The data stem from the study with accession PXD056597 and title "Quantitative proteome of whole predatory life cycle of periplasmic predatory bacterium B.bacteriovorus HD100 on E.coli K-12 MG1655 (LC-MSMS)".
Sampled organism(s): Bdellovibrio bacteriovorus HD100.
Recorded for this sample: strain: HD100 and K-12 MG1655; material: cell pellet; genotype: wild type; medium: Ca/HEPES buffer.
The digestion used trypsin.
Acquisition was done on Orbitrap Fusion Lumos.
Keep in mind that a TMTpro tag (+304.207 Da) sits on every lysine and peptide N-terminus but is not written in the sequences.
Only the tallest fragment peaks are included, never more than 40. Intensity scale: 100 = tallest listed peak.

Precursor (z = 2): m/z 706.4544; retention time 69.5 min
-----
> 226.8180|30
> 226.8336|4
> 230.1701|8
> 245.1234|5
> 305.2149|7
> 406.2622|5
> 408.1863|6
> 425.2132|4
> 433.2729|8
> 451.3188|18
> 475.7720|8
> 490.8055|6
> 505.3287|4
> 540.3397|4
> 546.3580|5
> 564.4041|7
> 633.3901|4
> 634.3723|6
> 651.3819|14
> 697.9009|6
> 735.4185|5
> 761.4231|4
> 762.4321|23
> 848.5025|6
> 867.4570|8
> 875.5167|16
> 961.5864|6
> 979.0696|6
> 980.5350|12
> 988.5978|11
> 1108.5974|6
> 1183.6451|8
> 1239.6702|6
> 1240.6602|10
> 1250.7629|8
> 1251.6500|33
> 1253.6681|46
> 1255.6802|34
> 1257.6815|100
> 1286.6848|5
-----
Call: TVETLLK
Posterior probability: 0.90
Elemental formula: C52[13C]14H116N10[15N]4O18
Matched intensity: 13%
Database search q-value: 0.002
Protein's organism: Bdellovibrio bacteriovorus
Neutral mass: 1410.894 Da
Residues whose order the peaks leave open: none
Peak annotations:
cleaved tag: 305.2149
b1: 406.2622
y1: 451.3188
b2: 505.3287
y2: 564.4041
b3: 634.3723
b4: 735.4185
b5: 848.5025
b6: 961.5864
Another precursor seems to contribute: QLSELIYSR (2+, m/z 706.91): y3 425.2132, b2 546.3580, b3 633.3901, y5 651.3819, b4 762.4321, y7 867.4570, b5 875.5167, y8 980.5350, b6 988.5978